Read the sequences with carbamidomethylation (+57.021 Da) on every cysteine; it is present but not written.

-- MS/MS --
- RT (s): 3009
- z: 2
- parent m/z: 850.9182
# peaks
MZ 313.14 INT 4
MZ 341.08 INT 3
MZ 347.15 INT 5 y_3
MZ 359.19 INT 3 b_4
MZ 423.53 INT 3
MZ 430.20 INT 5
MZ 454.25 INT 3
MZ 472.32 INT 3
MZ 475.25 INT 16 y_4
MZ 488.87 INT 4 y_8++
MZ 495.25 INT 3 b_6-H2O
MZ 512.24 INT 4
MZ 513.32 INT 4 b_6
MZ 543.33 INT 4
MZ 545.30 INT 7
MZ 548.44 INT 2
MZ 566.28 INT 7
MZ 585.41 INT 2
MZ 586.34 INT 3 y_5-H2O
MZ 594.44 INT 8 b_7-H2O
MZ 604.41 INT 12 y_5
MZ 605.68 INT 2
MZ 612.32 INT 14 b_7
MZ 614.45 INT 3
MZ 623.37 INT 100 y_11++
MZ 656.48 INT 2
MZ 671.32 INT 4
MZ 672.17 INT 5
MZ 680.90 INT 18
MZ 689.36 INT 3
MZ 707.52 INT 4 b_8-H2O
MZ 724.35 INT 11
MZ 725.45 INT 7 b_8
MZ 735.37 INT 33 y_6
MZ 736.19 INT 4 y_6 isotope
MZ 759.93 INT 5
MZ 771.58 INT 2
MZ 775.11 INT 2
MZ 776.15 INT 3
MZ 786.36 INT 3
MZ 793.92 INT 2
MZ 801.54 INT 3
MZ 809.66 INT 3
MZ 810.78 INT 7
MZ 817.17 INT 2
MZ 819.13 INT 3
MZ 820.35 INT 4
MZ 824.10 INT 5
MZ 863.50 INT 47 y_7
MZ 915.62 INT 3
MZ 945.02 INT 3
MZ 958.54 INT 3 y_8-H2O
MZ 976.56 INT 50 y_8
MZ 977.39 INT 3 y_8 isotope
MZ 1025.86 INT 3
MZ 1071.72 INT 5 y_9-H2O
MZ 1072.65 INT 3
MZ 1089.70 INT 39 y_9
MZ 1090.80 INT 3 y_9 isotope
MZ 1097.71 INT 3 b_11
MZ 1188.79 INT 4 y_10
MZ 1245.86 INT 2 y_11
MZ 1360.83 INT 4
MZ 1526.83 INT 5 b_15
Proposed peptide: EAASN[-17.0265]GVLIQMEKGDR 75%
Measured neutral mass: 1699.822 Da

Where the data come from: Organisms in this study: Mus musculus and Rattus norvegicus. Experimental condition: material: brain membrane fraction; genotype: HA-CBLN1 knock-in; treatment: affinity purification with anti-HA-CBLN1; method: Orbitrap Elite, CID top10. Digestion of the proteins employed trypsin. Expect fragment mass errors of up to 0.5 m/z.